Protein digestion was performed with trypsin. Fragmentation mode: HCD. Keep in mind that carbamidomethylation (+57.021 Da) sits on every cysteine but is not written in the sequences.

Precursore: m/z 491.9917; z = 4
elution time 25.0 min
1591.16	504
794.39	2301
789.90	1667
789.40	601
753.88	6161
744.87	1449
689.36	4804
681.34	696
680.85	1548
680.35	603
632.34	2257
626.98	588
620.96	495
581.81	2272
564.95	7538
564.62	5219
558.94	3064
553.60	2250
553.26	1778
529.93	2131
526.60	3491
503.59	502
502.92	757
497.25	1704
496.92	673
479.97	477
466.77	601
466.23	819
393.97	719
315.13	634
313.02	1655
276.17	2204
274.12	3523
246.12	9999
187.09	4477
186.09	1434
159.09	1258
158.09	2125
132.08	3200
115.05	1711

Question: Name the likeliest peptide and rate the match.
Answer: SWNAENTTEKKRDETR, probability 99%

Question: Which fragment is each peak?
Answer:
246.12  a2
564.95  y14^3 iso1
753.88  y12^2
564.62  y14^3
689.36  y11^2
274.12  b2
526.60  y13^3
581.81  y9^2
632.34  y10^2
276.17  y2
158.09  y1-NH3
680.85  y11-NH3^2
744.87  y12-H2O^2
186.09  internal NA
159.09  imm W
502.92  y12^3
315.13  internal NAE
680.35  y11-H2O^2
466.77  y7^2
789.40  y13^2

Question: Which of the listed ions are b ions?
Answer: b2.